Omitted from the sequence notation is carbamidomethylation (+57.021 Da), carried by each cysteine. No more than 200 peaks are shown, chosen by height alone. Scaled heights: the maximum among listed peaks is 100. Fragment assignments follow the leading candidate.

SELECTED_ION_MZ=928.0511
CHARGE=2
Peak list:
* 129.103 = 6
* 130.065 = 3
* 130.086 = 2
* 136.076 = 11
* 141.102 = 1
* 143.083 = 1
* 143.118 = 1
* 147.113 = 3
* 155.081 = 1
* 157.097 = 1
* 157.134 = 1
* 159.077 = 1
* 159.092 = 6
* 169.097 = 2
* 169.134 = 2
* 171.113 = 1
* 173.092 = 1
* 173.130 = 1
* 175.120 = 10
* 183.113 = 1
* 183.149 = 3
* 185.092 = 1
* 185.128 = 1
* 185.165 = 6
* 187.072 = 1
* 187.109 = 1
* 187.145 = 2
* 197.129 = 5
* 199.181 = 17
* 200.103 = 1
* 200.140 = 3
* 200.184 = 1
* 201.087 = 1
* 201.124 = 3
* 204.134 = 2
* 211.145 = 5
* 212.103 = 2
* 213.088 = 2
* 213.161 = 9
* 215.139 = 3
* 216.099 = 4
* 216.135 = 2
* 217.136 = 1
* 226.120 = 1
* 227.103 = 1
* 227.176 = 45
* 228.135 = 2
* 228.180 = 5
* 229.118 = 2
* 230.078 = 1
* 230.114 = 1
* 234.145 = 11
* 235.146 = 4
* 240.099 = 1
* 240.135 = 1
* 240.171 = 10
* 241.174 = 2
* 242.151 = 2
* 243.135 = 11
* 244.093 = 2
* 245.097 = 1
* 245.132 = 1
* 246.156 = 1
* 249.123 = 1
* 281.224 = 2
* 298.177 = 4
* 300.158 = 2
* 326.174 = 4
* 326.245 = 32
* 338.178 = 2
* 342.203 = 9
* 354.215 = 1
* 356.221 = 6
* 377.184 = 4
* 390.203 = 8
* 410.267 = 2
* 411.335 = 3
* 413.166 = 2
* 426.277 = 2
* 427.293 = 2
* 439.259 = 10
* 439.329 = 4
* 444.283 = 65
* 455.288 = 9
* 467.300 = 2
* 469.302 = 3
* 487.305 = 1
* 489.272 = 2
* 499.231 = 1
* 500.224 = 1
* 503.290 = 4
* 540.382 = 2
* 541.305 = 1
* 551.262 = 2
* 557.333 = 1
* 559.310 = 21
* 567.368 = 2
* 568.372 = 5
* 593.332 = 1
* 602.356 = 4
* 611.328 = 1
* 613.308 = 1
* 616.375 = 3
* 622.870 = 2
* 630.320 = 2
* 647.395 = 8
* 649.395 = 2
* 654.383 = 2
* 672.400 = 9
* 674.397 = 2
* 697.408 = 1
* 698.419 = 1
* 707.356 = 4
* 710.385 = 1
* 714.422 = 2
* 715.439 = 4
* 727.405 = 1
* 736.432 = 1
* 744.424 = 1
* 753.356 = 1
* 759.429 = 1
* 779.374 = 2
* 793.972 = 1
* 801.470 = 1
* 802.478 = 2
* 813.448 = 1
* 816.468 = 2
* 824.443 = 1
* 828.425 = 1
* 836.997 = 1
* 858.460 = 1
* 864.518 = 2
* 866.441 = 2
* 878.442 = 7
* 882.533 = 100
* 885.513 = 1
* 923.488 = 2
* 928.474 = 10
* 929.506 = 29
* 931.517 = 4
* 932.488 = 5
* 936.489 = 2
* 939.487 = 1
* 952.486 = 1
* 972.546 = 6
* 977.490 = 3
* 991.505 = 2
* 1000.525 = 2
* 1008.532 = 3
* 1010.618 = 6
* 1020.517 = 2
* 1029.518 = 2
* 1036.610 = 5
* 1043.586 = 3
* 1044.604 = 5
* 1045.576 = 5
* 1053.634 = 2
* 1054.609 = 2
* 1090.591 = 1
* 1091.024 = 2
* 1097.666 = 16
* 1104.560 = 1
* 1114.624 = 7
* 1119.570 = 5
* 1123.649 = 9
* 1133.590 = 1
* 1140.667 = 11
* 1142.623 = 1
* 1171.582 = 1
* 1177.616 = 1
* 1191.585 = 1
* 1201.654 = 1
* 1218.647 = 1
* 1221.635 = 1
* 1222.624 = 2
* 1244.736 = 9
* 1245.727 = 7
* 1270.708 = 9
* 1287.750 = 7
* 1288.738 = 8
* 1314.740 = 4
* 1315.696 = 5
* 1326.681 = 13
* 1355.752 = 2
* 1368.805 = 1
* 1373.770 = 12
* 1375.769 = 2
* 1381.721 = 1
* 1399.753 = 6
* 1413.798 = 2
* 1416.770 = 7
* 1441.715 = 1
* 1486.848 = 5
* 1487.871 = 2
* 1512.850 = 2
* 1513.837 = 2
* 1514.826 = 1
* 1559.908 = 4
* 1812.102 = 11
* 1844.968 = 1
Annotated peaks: 147.11 (y(1) +K), 234.15 (y(2) +S), 444.28 (y(4) +PL), 559.31 (y(5) +D), 672.40 (y(6) +I), 882.53 (y(8) +PI), 1053.63 (y(9) +K[Carbamyl]), 1140.67 (y(10) +S), 1416.77 (y(12) +EF), 227.18 (b(2) +LL), 326.25 (b(3) +V), 439.33 (b(4) +L), 568.37 (b(5) +E), 715.44 (b(6) +F), 802.48 (b(7) +S), 129.10 (y(1)-18), 130.09 (y(1)-17), 216.14 (y(2)-18), 426.28 (y(4)-18), 541.31 (y(5)-18), 654.38 (y(6)-18), 864.52 (y(8)-18), 1036.61 (y(9)-17), 1123.65 (y(10)-17), 1270.71 (y(11)-17), 1399.75 (y(12)-17), 199.18 (a(2)), 411.34 (a(4)), 540.38 (a(5)), 173.13 (internal-LS-28), 183.11 (internal-LS-18), 183.15 (internal-PI-28), 185.09 (internal-DP-28), 185.17 (internal-LV-28), 201.12 (internal-LS), 211.15 (internal-PI), 213.09 (internal-DP), 213.16 (internal-LV), 215.14 (internal-LE-28), 229.12 (internal-ID), 243.14 (internal-LE), 298.18 (internal-PLS), 326.17 (internal-IDP), 342.20 (internal-VLE), 390.20 (internal-LEF), 439.26 (internal-PIID), 455.29 (internal-LVLE), 489.27 (internal-VLEF), 649.40 (internal-PIIDPL), 200.18 (a(2)+i), 228.18 (b(2)+i), 235.15 (y(2)+i)
Proposed sequence: LLVLEFSK[Carbamyl]PIIDPLSK - fairly confident
Modifications: carbamylation on K8 | Elemental formula: C88H147N19O24 | Monoisotopic mass: 1854.0866 Da | Matched intensity: 53% | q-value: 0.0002 | Source protein: Ubiquinone/menaquinone biosynthesis C-methyltransferase UbiE (ubiE, A0A157HZK0) | Measured neutral mass: 1854.088 Da | Stretches of unproven order: P9-I10, P13-L14

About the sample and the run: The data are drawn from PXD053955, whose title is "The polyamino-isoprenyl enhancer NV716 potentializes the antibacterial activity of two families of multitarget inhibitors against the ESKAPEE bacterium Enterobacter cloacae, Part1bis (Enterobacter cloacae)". Organism(s): Enterobacter cloacae. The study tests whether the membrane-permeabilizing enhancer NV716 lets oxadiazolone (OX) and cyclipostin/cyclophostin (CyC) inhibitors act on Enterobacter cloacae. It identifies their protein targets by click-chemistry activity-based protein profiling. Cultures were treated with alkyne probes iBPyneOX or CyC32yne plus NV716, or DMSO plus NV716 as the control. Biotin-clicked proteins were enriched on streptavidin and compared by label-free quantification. Recorded for this sample: strain: ATCC 23355; material: cell lysate; extract: streptavidin enrichment of click-labelled proteins. The digestion used trypsin. Data were collected on Q Exactive Plus. Peaks come from MaxQuant's processed lists, in which most multiply charged fragments are given as 1+.